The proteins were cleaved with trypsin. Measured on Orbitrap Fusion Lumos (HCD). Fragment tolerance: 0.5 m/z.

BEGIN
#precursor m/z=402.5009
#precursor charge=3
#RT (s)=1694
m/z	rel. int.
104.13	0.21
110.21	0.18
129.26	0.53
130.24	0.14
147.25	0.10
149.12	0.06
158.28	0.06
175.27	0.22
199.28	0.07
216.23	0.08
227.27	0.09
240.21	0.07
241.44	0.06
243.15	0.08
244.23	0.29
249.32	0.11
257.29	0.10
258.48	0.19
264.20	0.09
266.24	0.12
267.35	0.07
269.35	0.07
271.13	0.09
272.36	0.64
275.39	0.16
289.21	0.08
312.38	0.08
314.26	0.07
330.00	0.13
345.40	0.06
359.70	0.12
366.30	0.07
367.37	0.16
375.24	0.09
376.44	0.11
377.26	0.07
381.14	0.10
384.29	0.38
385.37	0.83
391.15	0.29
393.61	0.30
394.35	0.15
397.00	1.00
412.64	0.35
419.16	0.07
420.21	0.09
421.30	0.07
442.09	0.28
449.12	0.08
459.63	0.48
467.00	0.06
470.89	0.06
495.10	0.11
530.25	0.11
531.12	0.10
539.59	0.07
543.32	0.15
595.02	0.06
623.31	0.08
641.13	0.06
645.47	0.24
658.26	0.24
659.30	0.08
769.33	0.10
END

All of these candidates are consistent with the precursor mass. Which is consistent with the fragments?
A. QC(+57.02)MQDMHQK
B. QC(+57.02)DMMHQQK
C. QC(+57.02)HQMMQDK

QC(+57.02)MQDMHQK, listed as A. Looking at matched b and y ions, we get 13 for A, 7 for B and 6 for C.

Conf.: high, 99%
Annotation: y1 147.25, y2 275.39, y3 412.64, y4 543.32, y4^2 272.36, y5 658.26, y5^2 330.00, y6^2 393.61, y7^2 459.63, y8^2 539.59, b2 289.21, b3 420.21, y1-18 129.26, b2-18 271.13, imm M 104.13, imm H 110.21, y5 M+1 659.30